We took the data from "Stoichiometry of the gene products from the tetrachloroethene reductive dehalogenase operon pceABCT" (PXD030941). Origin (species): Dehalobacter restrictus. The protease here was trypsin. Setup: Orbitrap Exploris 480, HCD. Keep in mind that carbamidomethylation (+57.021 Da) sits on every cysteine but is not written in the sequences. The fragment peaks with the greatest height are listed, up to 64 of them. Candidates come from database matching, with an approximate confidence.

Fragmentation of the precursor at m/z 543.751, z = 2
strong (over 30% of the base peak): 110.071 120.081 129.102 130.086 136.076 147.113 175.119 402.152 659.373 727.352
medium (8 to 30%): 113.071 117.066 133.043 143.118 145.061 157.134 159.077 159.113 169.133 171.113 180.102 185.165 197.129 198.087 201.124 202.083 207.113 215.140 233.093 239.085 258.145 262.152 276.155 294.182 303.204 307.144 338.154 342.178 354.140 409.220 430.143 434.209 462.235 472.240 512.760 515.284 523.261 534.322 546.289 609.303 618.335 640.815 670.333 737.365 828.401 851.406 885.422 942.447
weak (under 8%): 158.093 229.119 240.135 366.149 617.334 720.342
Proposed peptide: SGGGTGFNFSR
Conf.: almost certain, 99%
Matched intensity: 25% | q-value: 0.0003 | Species: Dehalobacter restrictus
Peaks accounted for: 117.066 -> a2 | 120.081 -> imm F | 145.061 -> b2 | 158.093 -> y1-NH3 | 175.119 -> y1 | 202.083 -> b3 | 262.152 -> y2 | 409.220 -> y3 | 434.209 -> y8-H2O 2+ | 523.261 -> y4 | 670.333 -> y5 | 727.352 -> y6 | 828.401 -> y7 | 885.422 -> y8 | 942.447 -> y9